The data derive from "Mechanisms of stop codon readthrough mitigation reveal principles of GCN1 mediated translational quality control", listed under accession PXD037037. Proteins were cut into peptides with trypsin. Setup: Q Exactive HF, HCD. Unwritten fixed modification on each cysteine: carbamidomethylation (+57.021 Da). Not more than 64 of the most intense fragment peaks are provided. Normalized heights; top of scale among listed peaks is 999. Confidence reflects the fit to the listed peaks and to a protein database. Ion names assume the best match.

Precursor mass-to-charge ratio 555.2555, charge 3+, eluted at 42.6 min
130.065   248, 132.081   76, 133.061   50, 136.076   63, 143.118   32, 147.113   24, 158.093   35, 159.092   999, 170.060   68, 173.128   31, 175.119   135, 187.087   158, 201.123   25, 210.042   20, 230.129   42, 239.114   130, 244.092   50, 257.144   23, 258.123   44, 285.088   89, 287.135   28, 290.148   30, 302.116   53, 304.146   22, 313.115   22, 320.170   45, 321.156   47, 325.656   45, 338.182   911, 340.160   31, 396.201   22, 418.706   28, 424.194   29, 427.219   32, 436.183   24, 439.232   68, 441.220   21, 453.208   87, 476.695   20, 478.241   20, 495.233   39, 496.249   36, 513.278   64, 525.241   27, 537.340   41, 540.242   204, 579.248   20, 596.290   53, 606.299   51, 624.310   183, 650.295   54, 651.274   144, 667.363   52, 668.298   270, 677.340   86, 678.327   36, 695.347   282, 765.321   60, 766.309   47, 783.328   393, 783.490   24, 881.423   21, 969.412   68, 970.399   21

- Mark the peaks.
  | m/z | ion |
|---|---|
| 159.09 | imm W |
| 338.18 | b3 |
| 783.33 | y6 |
| 695.35 | b7 |
| 668.30 | y5 |
| 540.24 | y4 |
| 624.31 | b6 |
| 651.27 | y5-NH3 |
| 175.12 | y1 |
| 239.11 | int TH |
| 453.21 | y3 |
| 677.34 | b7-H2O |
| 439.23 | b4 |
| 969.41 | y7 |
| 136.08 | imm Y |
| 765.32 | y6-H2O |
| 650.30 | y5-H2O |
| 606.30 | b6-H2O |
| 244.09 | int DQ |
| 321.16 | y2-NH3 |
| 766.31 | y6-NH3 |
| 320.17 | b3-H2O |
| 258.12 | int AW |
| 230.13 | int AW-CO |
| 678.33 | b7-NH3 |
| 496.25 | b5 |
| 158.09 | y1-NH3 |
| 173.13 | a2 |
| 340.16 | int THT |
| 424.19 | int HTGQ |
| 287.14 | int TGQ |
| 201.12 | b2 |
| 436.18 | y3-NH3 |
| 304.15 | b6-NH3(2+) |
| 881.42 | b8 |
| 441.22 | b8(2+) |
| 476.70 | y7-NH3(2+) |
| 478.24 | b5-H2O |

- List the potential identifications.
  - VTHTGQAWDQSDYR, probability 0.99

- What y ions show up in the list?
  y1, y3, y4, y5, y6 and y7.